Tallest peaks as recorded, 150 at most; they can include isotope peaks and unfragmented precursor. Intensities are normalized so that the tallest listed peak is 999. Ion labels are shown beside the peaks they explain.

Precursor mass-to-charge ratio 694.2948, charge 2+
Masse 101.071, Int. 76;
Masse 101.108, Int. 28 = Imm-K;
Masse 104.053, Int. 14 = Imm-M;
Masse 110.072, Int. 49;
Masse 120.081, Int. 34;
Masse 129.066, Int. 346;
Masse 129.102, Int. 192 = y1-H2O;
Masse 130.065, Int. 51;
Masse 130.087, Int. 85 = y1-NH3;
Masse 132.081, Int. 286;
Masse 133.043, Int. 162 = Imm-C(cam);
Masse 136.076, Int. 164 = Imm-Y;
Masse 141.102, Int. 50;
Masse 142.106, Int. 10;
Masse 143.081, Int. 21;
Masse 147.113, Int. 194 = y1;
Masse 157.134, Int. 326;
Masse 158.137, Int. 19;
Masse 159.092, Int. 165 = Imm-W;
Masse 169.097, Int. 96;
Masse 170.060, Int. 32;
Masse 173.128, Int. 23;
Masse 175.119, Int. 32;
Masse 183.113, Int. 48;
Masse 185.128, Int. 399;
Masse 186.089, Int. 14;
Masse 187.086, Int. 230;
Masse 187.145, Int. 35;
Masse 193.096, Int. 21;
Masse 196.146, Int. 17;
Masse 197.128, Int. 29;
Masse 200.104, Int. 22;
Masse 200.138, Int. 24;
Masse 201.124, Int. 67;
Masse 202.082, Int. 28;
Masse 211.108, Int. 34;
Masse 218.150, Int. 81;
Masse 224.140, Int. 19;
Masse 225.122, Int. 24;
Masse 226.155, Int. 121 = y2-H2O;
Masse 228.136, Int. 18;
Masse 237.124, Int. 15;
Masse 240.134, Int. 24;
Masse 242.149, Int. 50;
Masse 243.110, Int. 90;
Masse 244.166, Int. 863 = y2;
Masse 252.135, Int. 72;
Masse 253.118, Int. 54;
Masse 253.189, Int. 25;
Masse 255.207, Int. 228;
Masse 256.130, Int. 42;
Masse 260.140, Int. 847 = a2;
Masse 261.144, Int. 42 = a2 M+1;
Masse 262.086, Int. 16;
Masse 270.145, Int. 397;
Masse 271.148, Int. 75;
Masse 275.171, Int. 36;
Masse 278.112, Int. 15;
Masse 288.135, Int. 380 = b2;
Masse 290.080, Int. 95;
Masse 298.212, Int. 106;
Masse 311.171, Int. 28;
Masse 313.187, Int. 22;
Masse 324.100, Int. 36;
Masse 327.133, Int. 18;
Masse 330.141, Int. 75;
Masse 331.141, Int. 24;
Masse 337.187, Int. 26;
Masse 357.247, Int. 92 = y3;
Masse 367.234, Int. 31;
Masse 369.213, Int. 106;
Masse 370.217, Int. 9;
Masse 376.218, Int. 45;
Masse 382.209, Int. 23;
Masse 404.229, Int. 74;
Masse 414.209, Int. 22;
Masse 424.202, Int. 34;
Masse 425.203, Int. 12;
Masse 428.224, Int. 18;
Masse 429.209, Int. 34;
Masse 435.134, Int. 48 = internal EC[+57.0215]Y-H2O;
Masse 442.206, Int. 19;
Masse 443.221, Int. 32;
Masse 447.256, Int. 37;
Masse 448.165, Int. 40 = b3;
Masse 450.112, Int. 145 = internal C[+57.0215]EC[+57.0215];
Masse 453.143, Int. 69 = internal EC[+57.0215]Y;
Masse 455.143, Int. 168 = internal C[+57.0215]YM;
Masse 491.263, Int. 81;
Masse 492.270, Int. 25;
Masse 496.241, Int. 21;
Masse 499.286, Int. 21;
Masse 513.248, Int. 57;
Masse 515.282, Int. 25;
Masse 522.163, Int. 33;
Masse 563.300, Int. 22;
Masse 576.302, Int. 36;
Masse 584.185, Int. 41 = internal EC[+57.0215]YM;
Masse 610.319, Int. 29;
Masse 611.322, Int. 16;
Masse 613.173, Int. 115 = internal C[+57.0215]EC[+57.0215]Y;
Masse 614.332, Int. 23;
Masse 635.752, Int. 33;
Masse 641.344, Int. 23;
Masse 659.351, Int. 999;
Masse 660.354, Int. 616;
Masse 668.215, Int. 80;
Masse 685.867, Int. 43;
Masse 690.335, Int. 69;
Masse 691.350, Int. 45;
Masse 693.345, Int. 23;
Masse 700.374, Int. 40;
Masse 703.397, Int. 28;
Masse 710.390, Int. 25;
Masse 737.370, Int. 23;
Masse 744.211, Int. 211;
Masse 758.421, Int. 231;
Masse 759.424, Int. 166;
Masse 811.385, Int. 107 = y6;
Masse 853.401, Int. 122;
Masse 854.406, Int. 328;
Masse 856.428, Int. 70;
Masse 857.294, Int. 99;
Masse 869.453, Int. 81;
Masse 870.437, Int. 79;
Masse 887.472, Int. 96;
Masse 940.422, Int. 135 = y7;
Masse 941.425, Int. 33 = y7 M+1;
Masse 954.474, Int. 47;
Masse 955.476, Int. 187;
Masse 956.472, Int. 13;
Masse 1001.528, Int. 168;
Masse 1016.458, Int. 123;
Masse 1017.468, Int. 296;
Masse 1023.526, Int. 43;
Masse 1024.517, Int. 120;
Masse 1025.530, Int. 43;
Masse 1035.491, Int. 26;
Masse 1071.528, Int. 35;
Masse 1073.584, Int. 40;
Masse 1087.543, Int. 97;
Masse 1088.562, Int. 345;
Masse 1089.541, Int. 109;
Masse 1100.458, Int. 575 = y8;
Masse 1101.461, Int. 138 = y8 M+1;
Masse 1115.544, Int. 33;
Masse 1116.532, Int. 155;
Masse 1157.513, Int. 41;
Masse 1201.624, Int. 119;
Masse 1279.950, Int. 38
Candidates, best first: {"TWC[+57.0215]EC[+57.0215]YMIPK": "99%"}
PTMs: carbamidomethylation on C3 and carbamidomethylation on C5 | Chemical formula: C61H90N14O17S3 | Explained intensity: 32% | Backbone bonds with an ion: 6 of 9 | Protein match: AT13777p (Dmel\CG12861, Q8T465) | Protein positions: 105-114 | Taxon: Drosophila melanogaster | Measured neutral mass: 1386.575 Da | Residues whose order the peaks leave open: T1-W2, C5-M7
Another precursor seems to contribute: ALLSNQVPASWAK (2+, m/z 692.89): 185.128 is b2 | 218.150 is y2 | 298.212 is b3 | 404.229 is y3 | 491.263 is y4 | 499.286 is b5 | 659.351 is y6 | 758.421 is y7

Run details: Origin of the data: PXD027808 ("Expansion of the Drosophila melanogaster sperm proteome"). The sample originates from Drosophila melanogaster. The sample: strain: w1118; material: sperm from seminal vesicles; time: 7 days old; medium: cornmeal medium. Digestion protease: trypsin. Instrument of acquisition: Q Exactive.